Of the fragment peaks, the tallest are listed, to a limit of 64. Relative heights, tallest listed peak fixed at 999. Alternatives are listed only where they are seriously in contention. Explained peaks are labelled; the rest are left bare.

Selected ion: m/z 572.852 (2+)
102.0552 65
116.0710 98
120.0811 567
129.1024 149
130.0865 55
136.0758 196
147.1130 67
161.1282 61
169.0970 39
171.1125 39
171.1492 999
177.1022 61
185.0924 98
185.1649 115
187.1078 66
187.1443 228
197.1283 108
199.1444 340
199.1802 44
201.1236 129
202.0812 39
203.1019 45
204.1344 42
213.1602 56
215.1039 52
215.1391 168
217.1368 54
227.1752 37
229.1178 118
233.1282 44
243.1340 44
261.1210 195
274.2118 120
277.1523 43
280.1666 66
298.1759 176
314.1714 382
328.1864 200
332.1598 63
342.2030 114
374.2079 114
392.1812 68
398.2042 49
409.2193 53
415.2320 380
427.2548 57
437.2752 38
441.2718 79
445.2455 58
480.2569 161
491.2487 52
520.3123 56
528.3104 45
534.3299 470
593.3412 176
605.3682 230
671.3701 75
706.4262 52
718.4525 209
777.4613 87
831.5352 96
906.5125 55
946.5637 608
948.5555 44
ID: no peptide assigned
Measured neutral mass: 1143.689 Da

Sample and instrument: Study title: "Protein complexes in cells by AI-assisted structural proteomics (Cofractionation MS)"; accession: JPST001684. Organism of origin: Bacillus subtilis subsp. subtilis str. 168. Sample conditions: strain: 168. The enzyme used for digestion was trypsin. Which instrument? Q Exactive.